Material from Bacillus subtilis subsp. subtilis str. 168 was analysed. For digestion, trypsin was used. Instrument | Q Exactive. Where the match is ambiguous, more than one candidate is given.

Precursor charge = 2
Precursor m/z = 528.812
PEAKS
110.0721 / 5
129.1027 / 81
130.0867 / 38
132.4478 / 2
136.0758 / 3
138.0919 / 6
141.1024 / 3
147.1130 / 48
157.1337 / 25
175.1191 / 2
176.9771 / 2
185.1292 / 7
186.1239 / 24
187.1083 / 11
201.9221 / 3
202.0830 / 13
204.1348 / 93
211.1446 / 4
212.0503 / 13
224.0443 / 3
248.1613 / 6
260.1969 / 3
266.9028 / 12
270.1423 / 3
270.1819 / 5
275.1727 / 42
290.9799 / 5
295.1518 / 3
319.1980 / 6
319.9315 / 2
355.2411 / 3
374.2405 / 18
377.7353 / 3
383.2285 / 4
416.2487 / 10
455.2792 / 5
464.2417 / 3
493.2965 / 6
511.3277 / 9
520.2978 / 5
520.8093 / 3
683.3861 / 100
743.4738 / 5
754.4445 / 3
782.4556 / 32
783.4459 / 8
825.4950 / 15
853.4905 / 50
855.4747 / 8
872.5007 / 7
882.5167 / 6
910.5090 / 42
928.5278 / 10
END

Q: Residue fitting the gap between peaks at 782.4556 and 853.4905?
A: The residue mass of alanine (A) is 71.0371, which matches the gap of 71.0349.

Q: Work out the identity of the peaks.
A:
m/z 129.1027: y1-H2O
m/z 130.0867: y1-NH3
m/z 147.1130: y1
m/z 157.1337: a2
m/z 185.1292: b2
m/z 186.1239: y2-H2O
m/z 187.1083: y2-NH3
m/z 204.1348: y2
m/z 275.1727: y3
m/z 374.2405: y4
m/z 455.2792: b4
m/z 493.2965: y9^2+
m/z 520.2978: parent-NH3^2+
m/z 683.3861: b6
m/z 782.4556: b7
m/z 825.4950: a8
m/z 853.4905: b8
m/z 855.4747: y8-NH3
m/z 872.5007: y8
m/z 882.5167: a9
m/z 910.5090: b9

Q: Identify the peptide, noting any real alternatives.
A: ALNRLDVAGK
Est. probability: 0.99

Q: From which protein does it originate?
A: ATP synthase epsilon chain (atpC, P37812), residues 123 to 132.

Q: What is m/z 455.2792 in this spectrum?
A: m/z 455.2792 is due to b4, that is, the first 4 residues (ALNR), charge 1+.

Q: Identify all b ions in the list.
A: b2, b4, b6, b7, b8 and b9.